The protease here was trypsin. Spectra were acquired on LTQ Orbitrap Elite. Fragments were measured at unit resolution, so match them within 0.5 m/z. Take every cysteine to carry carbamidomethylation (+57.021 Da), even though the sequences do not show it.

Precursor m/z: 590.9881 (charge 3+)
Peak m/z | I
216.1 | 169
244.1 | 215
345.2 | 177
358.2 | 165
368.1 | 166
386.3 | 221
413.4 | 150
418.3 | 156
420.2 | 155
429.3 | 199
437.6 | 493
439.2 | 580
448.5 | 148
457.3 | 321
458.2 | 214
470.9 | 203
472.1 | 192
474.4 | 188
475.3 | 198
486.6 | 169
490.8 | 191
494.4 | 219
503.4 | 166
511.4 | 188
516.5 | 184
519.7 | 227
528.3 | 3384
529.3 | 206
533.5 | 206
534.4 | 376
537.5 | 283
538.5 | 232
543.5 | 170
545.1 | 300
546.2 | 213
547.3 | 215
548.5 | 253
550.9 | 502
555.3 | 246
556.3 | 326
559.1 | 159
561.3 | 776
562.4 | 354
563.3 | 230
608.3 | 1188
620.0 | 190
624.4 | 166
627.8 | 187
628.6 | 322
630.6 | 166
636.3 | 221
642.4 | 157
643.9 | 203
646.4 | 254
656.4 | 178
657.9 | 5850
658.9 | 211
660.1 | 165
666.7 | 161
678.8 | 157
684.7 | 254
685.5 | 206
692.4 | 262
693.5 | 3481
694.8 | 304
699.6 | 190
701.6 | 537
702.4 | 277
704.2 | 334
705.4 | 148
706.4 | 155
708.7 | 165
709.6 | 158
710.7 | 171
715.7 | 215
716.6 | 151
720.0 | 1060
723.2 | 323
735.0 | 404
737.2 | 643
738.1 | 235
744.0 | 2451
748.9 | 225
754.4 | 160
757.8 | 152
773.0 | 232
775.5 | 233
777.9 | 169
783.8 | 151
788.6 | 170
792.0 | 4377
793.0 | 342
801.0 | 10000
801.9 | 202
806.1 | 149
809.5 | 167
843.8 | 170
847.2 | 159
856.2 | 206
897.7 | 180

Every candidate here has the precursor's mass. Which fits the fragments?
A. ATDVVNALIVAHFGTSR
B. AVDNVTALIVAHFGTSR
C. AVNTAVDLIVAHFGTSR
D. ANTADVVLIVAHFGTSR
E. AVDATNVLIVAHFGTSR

Pick C, AVNTAVDLIVAHFGTSR.

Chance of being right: 99%
Fragment annotation: 801.0 [y15(2+)] | 657.9 [y12(2+)] | 792.0 [y15-H2O(2+)] | 693.5 [y13(2+)] | 528.3 [a6 or y15-H2O(3+)] | 744.0 [y14(2+)] | 608.3 [y11(2+)] | 550.9 [y10(2+)] | 704.2 [y6] | 556.3 [b6] | 457.3 [b5] | 775.5 [y7] | 386.3 [b4] | 494.4 [y9(2+)] | 705.4 [y6 13C]